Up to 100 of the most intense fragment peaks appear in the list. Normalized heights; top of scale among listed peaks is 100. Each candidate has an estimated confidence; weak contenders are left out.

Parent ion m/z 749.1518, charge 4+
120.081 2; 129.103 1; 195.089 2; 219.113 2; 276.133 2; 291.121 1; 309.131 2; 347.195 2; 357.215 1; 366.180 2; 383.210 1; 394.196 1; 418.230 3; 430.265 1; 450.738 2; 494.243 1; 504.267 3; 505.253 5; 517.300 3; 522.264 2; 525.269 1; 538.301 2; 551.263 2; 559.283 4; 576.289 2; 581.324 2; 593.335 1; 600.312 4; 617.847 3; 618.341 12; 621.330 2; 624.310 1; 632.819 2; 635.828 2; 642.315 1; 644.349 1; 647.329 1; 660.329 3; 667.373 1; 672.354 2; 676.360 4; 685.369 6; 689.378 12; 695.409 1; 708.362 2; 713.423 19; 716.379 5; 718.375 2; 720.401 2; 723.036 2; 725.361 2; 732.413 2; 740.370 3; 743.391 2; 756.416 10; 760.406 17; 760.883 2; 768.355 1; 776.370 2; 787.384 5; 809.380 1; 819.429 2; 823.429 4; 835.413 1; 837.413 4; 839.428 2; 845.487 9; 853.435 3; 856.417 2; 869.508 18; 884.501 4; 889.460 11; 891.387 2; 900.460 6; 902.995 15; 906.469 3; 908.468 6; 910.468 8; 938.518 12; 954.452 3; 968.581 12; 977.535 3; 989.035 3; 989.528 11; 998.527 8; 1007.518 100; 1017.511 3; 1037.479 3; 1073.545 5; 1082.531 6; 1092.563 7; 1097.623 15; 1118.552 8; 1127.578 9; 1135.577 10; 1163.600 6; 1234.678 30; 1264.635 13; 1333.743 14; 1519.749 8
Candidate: GHNPVIAAEQTADGTVVVHEVGVPVVAAEK
How sure: 0.99
Alternatives: -
Chemical formula: C131H213N37O43; Precursor mass error: +5.4 ppm; Bond coverage: 20 of 29
What each peak is:
129.103 y1-H2O
195.089 b2
291.121 b3-H2O
309.131 b3
347.195 y3
357.215 y7++
366.180 internal-VHE
418.230 y4
505.253 b5
517.300 y5
551.263 b11-NH3++
617.847 y12++
618.341 b6
667.373 y13++
672.354 b7-NH3
689.378 b7
695.409 y7-H2O
713.423 y7
732.413 a8
743.391 b8-NH3
760.406 b8
845.487 y17++
869.508 y9
889.460 b9
902.995 y18++
938.518 y19++
968.581 y10
989.035 y20++
998.527 precursor+++
1017.511 b10
1082.531 b22-H2O++
1097.623 y11
1118.552 b11
1234.678 y12
1333.743 y13

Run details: Species listed for the study: Homo sapiens and Toxoplasma gondii RH. The sample: strain: RH AP2XII-1 mAID / AP2XI-2 mAID; material: infected human foreskin fibroblast cells; genotype: AP2XII-1 and AP2XI-2 conditional double knockdown (auxin-inducible degron); treatment: indole-3-acetic acid (AP2 depletion); time: 48 h; medium: DMEM with 10% fetal bovine serum. Proteins were proteolysed with trypsin. These spectra were measured on Q Exactive HF.